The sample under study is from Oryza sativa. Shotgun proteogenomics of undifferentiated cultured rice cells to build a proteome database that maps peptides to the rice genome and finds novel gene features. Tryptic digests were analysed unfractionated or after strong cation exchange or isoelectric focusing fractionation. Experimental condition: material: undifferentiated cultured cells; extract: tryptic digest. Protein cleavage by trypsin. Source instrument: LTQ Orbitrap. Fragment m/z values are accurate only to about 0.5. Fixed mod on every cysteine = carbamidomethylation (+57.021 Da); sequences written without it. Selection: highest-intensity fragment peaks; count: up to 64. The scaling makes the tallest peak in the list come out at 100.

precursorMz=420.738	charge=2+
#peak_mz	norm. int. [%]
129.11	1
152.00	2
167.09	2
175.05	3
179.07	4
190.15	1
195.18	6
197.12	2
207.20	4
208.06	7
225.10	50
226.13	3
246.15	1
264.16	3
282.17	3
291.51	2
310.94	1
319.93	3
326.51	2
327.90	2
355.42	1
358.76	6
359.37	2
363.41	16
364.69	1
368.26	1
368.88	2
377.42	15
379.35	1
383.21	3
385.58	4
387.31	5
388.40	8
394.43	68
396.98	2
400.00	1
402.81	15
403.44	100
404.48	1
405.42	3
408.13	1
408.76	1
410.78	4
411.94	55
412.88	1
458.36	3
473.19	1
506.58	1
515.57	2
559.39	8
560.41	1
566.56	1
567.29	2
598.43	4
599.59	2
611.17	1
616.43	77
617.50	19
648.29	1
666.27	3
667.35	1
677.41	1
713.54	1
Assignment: SHGTALVR (confidence 99%)
Modifications: none
Monoisotopic mass: 839.4613 Da
Share of listed intensity explained: 47%
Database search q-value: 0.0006
Precursor neutral mass: 839.461 Da
Assigned peaks:
175.05 → y1
207.20 → b2-H2O
225.10 → b2
264.16 → b3-H2O
282.17 → b3
377.42 → y7++
383.21 → b4
387.31 → y3
411.94 → prec-H2O++
458.36 → y4
559.39 → y5
560.41 → y5 13C
598.43 → y6-H2O
599.59 → y6-H2O 13C
616.43 → y6
617.50 → y6 13C
666.27 → b7
667.35 → b7 13C